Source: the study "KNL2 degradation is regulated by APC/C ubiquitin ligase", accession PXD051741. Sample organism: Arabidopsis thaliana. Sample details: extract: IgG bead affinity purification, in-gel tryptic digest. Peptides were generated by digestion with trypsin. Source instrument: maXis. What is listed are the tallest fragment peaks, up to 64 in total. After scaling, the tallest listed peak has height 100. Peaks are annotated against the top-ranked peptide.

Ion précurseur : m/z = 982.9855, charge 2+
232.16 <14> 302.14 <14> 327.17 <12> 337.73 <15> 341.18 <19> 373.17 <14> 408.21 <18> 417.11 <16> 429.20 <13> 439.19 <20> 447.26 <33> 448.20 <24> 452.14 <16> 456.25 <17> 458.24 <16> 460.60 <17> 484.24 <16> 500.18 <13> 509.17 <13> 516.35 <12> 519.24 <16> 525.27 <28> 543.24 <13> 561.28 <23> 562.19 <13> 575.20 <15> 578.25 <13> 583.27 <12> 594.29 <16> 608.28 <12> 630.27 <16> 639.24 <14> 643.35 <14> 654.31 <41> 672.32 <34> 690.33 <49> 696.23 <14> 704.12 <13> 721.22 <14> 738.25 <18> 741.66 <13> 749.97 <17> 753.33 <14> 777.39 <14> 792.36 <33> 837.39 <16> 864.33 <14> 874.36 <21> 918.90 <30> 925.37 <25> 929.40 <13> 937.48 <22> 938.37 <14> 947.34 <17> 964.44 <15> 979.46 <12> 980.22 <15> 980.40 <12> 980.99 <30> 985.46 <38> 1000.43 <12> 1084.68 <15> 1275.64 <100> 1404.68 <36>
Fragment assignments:
408.21  y4
753.33  y7
1275.64  y12
1404.68  y13
448.20  b5
561.28  b6
690.33  b7
672.32  b7-18
Proposed peptide: ASTSTLEPIAQIEESSSSK
ID confidence: 0.90
Modifications: none | Chemical formula: C81H137N21O35 | Theoretical neutral mass: 1963.9586 Da | Error: -1.1 ppm | Order taken from the database: A1-T5, P8-I12, E13-S15, S16-K19